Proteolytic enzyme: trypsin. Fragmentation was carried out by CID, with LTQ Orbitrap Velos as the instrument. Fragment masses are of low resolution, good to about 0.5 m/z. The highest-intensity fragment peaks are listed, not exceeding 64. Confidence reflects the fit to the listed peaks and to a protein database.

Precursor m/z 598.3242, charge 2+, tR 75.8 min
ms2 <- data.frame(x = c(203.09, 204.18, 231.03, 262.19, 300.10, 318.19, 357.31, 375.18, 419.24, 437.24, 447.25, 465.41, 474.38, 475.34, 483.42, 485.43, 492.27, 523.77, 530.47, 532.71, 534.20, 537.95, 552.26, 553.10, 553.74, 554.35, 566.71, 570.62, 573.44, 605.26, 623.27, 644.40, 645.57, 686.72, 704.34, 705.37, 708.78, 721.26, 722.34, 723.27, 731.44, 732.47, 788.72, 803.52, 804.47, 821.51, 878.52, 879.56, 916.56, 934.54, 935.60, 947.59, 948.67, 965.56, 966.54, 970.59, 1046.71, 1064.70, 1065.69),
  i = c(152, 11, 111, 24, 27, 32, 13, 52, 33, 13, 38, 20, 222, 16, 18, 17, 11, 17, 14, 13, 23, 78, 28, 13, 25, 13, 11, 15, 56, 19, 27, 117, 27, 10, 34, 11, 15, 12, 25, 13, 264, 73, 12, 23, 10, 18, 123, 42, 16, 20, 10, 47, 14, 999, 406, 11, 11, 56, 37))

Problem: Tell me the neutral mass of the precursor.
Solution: The calculation (m/z − 1.00728) × 2 returns 1194.634 Da.

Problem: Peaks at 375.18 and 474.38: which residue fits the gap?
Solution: They sit 99.20 apart, and that matches valine (V) (residue mass 99.07).

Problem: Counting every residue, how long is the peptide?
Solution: Peptide length = 11 residues.

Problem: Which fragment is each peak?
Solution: 262.19 y2 +DK, 375.18 y3 +I, 474.38 y4 +V, 573.44 y5 +V, 644.40 y6 +A, 731.44 y7 +S, 878.52 y8 +F, 965.56 y9 +S, 1064.70 y10 +V, 231.03 b2 +MV, 318.19 b3 +S, 552.26 b5 +FS, 623.27 b6 +A, 722.34 b7 +V, 934.54 b9 +VI, 947.59 y9-H2O, 300.10 b3-H2O, 447.25 b4-H2O, 534.20 b5-H2O, 704.34 b7-H2O, 803.52 b8-H2O, 203.09 a2, 475.34 y4 isotope, 553.10 b5 isotope, 645.57 y6 isotope, 705.37 b7-H2O isotope, 723.27 b7 isotope, 732.47 y7 isotope, 804.47 b8-H2O isotope, 879.56 y8 isotope, 935.60 b9 isotope, 948.67 y9-H2O isotope, 966.54 y9 isotope, 1065.69 y10 isotope

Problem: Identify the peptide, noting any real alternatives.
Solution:
* MVSFSAVVIDK [99%]